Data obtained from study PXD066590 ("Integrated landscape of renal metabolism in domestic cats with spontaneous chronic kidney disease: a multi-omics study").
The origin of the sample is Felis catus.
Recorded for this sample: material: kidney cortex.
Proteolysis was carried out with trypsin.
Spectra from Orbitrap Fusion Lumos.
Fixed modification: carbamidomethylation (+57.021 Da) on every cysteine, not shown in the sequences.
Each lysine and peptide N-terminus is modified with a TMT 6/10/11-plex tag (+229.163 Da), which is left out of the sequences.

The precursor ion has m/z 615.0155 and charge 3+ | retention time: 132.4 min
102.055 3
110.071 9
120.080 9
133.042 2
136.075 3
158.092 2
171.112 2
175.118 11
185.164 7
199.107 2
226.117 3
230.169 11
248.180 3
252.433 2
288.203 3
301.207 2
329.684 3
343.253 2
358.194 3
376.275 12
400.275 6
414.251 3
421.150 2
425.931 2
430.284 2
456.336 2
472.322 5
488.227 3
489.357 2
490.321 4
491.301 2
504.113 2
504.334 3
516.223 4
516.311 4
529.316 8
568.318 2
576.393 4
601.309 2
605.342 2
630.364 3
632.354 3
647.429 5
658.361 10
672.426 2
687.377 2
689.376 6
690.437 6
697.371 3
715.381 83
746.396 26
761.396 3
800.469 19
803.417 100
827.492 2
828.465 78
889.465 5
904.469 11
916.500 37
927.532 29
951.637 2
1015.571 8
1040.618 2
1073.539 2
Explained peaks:
- 175.118: y1 +R
- 288.203: y2 +L
- 472.322: y4 +AL
- 632.354: y5 +C
- 689.376: y6 +G
- 746.396: y7 +G
- 803.417: y8 +G
- 916.500: y9 +L
- 1015.571: y10 +V
- 301.207: b1 +A
- 400.275: b2 +V
- 529.316: b3 +E
- 658.361: b4 +E
- 715.381: b5 +G
- 828.465: b6 +I
- 927.532: b7 +V
- 1040.618: b8 +L
- 158.092: y1-NH3
- 697.371: b5-H2O
- 630.364: a4
- 687.377: a5
- 800.469: a6
- 171.112: int(GI)
- 102.055: Imm-E
- 133.042: Imm-C(cam)
- 230.169: tag ion
Proposed sequence: AVEEGIVLGGGCALLR (prob. 99%)
Intensity explained: 77% | Cleavages seen: 14 of 15 | Source protein: 60 kDa heat shock protein, mitochondrial (A0ABI7YC12) | Measured neutral mass: 1842.025 Da